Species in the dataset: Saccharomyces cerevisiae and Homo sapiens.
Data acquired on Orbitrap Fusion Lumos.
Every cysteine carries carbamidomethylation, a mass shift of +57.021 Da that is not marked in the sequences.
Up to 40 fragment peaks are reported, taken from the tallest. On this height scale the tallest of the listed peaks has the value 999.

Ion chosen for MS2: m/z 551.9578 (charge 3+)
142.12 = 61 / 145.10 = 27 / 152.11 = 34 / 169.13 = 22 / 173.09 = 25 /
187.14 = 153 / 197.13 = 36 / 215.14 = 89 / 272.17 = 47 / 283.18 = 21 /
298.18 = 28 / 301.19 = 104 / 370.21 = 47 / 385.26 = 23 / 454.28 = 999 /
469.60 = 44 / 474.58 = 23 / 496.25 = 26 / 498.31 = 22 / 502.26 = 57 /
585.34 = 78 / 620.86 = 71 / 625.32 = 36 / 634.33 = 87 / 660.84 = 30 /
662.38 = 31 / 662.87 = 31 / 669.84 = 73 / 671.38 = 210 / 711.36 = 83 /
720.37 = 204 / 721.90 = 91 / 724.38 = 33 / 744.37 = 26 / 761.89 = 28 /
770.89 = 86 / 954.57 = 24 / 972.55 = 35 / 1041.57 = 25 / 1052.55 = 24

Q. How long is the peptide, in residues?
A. 15 residues.

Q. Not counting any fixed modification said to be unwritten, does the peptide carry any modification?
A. The answer is yes: phosphorylation on S12.

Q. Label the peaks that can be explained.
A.
y(3)	301.19
y(6)	724.38
y(9)	1052.55
y(11)++	634.33
y(12)++	669.84
y(13)++	720.37
y(14)++	770.89
b(2)	215.14
y(3)-H2O	283.18
y(4)-H3PO4	370.21
y(5)-H3PO4	498.31
y(9)-H3PO4	954.57
y(11)-H2O++	625.32
y(12)-H3PO4++	620.86
y(12)-H2O++	660.84
y(13)-H3PO4++	671.38
y(13)-H2O++	711.36
y(14)-H3PO4++	721.90
y(14)-H2O++	761.89
b(2)-H2O	197.13
b(3)-H2O	298.18
a(2)	187.14
int TA-CO	145.10
int TA	173.09

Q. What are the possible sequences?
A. LTTASQTNIKKS[Phospho]PGK, very strong, 99%